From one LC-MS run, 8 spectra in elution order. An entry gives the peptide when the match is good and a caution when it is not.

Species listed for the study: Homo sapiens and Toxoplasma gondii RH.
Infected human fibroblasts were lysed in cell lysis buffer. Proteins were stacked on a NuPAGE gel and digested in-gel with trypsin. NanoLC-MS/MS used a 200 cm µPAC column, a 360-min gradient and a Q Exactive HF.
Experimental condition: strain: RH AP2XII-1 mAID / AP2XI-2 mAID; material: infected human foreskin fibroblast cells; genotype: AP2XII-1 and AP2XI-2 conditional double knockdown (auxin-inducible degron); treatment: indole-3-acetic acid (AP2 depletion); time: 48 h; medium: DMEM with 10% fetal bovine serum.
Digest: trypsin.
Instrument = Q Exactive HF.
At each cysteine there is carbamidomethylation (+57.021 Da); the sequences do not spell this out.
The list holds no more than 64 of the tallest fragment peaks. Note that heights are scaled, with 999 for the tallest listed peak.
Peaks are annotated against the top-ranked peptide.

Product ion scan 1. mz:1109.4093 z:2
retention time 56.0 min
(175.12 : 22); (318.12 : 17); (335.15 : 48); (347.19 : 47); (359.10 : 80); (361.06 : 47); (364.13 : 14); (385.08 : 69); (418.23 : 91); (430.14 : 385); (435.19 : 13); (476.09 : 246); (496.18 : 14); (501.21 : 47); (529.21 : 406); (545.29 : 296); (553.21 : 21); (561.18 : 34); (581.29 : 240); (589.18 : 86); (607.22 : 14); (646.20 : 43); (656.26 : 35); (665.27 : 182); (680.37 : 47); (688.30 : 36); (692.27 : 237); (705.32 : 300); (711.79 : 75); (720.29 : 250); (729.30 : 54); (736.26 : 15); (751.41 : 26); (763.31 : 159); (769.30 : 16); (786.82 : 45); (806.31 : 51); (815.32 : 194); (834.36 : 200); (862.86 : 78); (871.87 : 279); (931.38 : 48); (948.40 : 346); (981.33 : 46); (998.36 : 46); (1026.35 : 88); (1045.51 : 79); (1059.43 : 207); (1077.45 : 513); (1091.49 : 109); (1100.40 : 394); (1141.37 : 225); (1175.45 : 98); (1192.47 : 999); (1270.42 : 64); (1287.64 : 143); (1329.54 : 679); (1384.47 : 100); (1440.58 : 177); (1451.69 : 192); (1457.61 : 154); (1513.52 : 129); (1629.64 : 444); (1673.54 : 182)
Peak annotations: -
Best match: not identified
Measured neutral mass: 2216.804 Da

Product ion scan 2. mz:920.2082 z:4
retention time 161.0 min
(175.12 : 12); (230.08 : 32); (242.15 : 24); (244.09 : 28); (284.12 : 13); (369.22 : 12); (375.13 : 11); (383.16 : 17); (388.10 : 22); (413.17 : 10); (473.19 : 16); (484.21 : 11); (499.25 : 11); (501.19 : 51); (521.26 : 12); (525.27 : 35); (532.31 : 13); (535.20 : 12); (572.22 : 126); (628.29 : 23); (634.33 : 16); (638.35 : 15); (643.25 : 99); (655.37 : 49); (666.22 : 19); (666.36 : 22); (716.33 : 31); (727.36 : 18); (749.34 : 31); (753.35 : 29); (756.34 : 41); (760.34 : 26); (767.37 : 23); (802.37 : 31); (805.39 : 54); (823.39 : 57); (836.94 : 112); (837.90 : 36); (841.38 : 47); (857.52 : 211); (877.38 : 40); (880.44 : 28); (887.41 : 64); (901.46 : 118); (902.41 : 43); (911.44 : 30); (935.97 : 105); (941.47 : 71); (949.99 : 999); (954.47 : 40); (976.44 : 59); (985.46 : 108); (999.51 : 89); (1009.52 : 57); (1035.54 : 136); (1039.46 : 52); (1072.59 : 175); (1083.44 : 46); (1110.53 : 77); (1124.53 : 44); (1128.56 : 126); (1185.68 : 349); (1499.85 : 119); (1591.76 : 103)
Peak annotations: 836.94: y16²⁺, 901.46: y17²⁺, 949.99: y18²⁺, 230.08: b2, 499.25: b5, 628.29: b6, 941.47: y18-NH3²⁺, 284.12: int PEG
Best match: DNLGVELHCAGTN[Deamidated]NIAVPEGLQSVCRPNATSAALK (25%); DNLGVELHCAGTNN[Deamidated]IAVPEGLQSVCRPNATSAALK (25%); DNLGVELHCAGTNNIAVPEGLQSVCRPNATSAALK isolated at M+1 (10%)
A deamidated peptide is hard to tell from a heavier isotope of the unmodified one.
Measured neutral mass: 3676.804 Da

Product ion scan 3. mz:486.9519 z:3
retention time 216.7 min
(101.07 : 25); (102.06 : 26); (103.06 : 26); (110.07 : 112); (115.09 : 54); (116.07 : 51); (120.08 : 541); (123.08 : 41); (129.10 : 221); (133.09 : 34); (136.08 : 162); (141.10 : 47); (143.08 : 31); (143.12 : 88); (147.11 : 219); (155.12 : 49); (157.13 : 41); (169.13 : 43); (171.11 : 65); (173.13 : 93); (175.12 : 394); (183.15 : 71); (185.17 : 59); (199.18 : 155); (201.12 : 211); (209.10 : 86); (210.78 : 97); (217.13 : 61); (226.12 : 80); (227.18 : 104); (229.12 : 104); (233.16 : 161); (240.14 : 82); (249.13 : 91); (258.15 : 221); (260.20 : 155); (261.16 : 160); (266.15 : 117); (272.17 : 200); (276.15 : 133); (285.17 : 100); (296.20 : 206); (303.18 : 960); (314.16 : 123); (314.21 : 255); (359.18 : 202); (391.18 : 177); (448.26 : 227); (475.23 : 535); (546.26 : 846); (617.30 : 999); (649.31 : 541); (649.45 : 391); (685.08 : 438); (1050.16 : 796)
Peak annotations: 175.12: y1, 303.18: y2, 475.23: y4, 546.26: y5, 617.30: y6, 227.18: b2, 314.21: b3, 285.17: y2-H2O, 296.20: b3-H2O, 199.18: a2, 101.07: Imm-Q
Best match: ILSLLSTLAAGDQR isolated at M+1 (99%)
PTMs: none
Measured neutral mass: 1457.834 Da (M+1 peak)

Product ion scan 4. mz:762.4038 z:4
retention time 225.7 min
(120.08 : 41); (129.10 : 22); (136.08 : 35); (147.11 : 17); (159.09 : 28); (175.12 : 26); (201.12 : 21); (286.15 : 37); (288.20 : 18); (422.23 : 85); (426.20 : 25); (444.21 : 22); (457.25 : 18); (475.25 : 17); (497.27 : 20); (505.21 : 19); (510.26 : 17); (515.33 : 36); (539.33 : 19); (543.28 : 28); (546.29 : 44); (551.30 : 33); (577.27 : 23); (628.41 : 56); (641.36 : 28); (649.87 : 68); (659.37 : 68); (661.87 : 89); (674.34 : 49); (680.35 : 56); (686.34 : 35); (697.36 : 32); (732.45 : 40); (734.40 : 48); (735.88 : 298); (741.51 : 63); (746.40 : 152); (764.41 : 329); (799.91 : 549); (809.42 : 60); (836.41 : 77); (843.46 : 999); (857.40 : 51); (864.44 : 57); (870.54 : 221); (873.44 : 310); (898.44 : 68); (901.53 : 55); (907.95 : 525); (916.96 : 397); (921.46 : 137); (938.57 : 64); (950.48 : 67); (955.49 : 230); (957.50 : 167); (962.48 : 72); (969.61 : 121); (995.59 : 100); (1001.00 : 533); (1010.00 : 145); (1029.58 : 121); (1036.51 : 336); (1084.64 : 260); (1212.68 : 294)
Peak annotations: 147.11: y1, 475.25: y4, 546.29: y5, 659.37: y6, 746.40: y7, 843.46: y8, 422.23: y8²⁺, 444.21: b5, 543.28: b6, 680.35: b7, 898.44: b9, 686.34: b13²⁺, 735.88: b14²⁺, 799.91: b15²⁺, 873.44: b16²⁺, 916.96: b17²⁺, 1010.00: b19²⁺, 697.36: b20³⁺, 129.10: y1-H2O, 457.25: y4-H2O, 641.36: y6-H2O, 426.20: b5-H2O, 1036.51: b10-H2O, 864.44: b16-H2O²⁺, 907.95: b17-H2O²⁺, 957.50: b18-H2O²⁺, 1001.00: b19-H2O²⁺, 201.12: int SL, 497.27: int PSLAQ, 120.08: Imm-F, 136.08: Imm-Y
Best match: GSAEVVHAFRPYGVQFSVSALPSLAQAEK isolated at M+1 (99%)
PTMs: none
Measured neutral mass: 3045.586 Da (M+1 peak)

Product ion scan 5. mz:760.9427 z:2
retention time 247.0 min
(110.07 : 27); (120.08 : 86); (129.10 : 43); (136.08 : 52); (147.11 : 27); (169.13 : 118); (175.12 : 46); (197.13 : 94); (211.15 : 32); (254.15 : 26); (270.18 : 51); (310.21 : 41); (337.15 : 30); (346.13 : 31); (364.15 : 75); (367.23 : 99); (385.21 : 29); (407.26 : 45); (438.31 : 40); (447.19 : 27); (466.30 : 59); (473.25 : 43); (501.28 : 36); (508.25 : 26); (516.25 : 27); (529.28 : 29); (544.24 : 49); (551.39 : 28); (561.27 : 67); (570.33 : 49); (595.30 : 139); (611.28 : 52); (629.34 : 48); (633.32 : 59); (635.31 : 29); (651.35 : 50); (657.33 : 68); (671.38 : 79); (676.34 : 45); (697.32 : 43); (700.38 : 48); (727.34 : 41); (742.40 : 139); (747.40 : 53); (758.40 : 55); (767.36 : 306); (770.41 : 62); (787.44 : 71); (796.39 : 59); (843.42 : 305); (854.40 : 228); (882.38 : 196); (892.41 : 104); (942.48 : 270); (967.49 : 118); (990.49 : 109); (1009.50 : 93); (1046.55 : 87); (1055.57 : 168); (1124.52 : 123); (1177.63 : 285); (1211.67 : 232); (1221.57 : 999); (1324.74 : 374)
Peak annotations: 147.11: y1, 407.26: y3, 570.33: y4, 671.38: y5, 843.42: y7, 1055.57: y9, 1211.67: y11, 197.13: b2, 310.21: b3, 367.23: b4, 466.30: b5, 129.10: y1-H2O, 169.13: a2, 270.18: int VLG, 385.21: int LVGD, 120.08: Imm-F, 136.08: Imm-Y
Best match: PVLGVLVGDTYFIK (99%)
PTMs: none
Measured neutral mass: 1519.871 Da

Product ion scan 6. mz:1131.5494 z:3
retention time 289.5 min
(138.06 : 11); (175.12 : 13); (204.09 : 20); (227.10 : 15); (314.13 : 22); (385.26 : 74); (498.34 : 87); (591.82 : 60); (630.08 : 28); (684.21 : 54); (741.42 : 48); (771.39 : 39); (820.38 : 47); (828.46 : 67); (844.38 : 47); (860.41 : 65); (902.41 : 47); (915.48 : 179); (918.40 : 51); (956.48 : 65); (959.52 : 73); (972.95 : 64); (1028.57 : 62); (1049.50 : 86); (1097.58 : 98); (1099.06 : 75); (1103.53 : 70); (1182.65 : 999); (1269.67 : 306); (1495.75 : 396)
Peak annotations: 175.12: y1, 385.26: y3, 498.34: y4, 741.42: y6, 828.46: y7, 915.48: y8, 1028.57: y9, 1182.65: y11, 591.82: y11²⁺, 1269.67: y12, 1495.75: y14, 860.41: b7, 956.48: b8-NH3, 227.10: int PE, 314.13: int PES
Best match: EFLDNLQLLASYGTSEDPESPGLSSQDLPLR isolated at M+1 (50%); EFLDN[Deamidated]LQLLASYGTSEDPESPGLSSQDLPLR (30%); EFLDNLQ[Deamidated]LLASYGTSEDPESPGLSSQDLPLR (10%)
A deamidated peptide is hard to tell from a heavier isotope of the unmodified one.
Organism: Toxoplasma gondii
Measured neutral mass: 3391.626 Da (M+1 peak)

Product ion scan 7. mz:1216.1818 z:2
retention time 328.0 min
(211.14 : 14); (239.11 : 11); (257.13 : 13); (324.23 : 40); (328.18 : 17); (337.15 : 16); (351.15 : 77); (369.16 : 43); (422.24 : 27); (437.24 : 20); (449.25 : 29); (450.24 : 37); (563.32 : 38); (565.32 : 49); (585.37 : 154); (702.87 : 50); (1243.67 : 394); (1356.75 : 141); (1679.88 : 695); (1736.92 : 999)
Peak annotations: 585.37: y5, 1243.67: y11, 1356.75: y12, 1679.88: y15, 1736.92: y16, 257.13: b2, 239.11: b2-H2O, 337.15: b3-NH3, 449.25: b4-H2O, 450.24: b4-NH3, 563.32: b5-NH3, 211.14: int PL, 324.23: int PLL, 437.24: int PPEI
Best match: QQPLLLGPPEIPEFLGDTPLVR isolated at M+2 (90%)
PTMs: none
Measured neutral mass: 2430.349 Da (M+2 peak)

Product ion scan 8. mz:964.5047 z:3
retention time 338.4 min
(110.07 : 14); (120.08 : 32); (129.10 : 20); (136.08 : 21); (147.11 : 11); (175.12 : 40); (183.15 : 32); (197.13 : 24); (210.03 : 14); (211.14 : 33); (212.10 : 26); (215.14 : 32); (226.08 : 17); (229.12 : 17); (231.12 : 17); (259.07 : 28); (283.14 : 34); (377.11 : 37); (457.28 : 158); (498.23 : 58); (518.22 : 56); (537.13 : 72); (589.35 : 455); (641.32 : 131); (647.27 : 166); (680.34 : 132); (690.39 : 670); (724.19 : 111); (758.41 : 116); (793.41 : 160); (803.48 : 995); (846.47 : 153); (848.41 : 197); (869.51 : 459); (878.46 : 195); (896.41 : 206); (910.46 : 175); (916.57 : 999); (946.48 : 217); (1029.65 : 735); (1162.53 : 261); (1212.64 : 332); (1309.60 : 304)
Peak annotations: 175.12: y1, 589.35: y5, 690.39: y6, 803.48: y7, 916.57: y8, 1029.65: y9, 1212.64: b15, 283.14: b4-H2O, 498.23: b7-H2O, 197.13: int PV, 215.14: int LT, 377.11: int SCE, 120.08: Imm-F
Best match: AGATGSAAGPSASLLCSCEILLLTPVAFR isolated at M+1 (90%)
PTMs: only the fixed ones
Organism: Toxoplasma gondii
Measured neutral mass: 2890.492 Da (M+1 peak)